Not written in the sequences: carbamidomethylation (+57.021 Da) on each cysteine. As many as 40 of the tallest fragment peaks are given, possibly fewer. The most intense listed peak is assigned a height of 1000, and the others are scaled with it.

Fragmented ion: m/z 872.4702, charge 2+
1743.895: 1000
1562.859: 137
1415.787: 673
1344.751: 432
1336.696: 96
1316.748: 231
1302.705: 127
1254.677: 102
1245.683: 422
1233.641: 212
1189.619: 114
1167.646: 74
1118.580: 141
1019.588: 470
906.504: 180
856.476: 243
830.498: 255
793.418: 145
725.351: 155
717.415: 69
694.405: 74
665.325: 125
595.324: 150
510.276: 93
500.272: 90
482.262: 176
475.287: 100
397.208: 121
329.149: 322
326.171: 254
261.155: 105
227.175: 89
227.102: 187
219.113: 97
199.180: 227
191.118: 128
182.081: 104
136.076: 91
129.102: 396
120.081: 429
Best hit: ILKGELDHLPEVAFY [high, 99%]
Modified residues: none | Monoisotopic mass: 1742.9243 Da | Precursor error: +0.9 ppm | Explained intensity: 55% | Bonds covered: 7 of 14 | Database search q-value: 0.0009 | From protein: ATP synthase subunit beta (NEMVEDRAFT_v1g230667, A7SPP0) | Neutral mass: 1742.926 Da | Stretches of unproven order: K3-H8, P10-E11
Explained peaks: 182.081 = y1, 329.149 = y2, 725.351 = y6, 227.175 = b2, 906.504 = b8, 1019.588 = b9, 1245.683 = b11, 1344.751 = b12, 1415.787 = b13, 1562.859 = b14, 199.180 = a2, 1316.748 = a12, 191.118 = int AF-CO, 219.113 = int AF, 227.102 = int PE, 326.171 = int PEV, 397.208 = int PEVA, 120.081 = immonium F, 136.076 = immonium Y

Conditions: Sample origin: Nematostella vectensis. Peptides were generated by digestion with trypsin. Mass spectrometer: Q Exactive. Where isotope peaks gave a fragment's charge, it was converted to its singly charged m/z.